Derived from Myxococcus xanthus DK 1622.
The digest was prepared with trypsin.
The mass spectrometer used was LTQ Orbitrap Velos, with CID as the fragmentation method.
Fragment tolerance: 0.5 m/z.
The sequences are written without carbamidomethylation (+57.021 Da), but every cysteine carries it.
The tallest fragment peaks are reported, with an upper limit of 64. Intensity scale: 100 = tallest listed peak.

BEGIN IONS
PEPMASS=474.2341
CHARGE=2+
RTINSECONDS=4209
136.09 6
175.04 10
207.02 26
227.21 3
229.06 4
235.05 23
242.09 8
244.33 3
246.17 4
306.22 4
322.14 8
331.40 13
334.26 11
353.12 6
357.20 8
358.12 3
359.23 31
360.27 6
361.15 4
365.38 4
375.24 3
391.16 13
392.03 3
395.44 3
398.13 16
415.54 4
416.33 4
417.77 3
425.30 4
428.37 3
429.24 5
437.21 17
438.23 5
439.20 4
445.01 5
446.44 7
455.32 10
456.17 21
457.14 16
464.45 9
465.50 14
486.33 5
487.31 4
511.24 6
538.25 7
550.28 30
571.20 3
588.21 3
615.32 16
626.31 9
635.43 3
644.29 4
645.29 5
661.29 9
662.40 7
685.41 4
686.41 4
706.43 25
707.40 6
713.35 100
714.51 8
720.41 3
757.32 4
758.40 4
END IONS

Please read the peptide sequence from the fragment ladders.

Converting the precursor at m/z 474.2341 (2+) to neutral mass gives 946.454 Da.

y series, read from the C-terminus, starting from water plus a proton (19.018):
y1 175.04: +156.02 = R
y2 322.14: +147.10 = F
y3 437.21: +115.07 = D
y4 550.28: +113.07 = L/I
y5 713.35: +163.07 = Y
Whole peptide (MH+) minus the last y ion: 234.11 = maybe A + Y, or F + S, or H + P, or M(+15.99) + S; order not shown

Series: b; read from: N-terminus; start: a proton (1.007):
b2 235.05: +234.04 = maybe A + Y, or F + S, or H + P, or M(+15.99) + S; order not shown
b3 398.13: +163.08 = Y
b4 511.24: +113.11 = L/I
b5 626.31: +115.07 = D
Last b ion to whole peptide (MH+, less water): 303.14 = maybe F + R, or M(+15.99) + R; order not shown

Combined: <234.04>YLDFR. These steps give only the mass of each gap. Leu and Ile weigh the same, so both are written L.

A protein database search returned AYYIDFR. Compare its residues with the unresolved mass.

234.04: AY, 234.100 by calculation
The peptide's calculated mass is 946.455 Da.

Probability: 99%
Annotation: 175.04 = y1, 322.14 = y2, 437.21 = y3, 550.28 = y4, 713.35 = y5, 357.20 = y5++, 235.05 = b2, 398.13 = b3, 511.24 = b4, 626.31 = b5, 207.02 = a2, 465.50 = parent-H2O++, 136.09 = immonium Y, 438.23 = y3 isotope, 714.51 = y5 isotope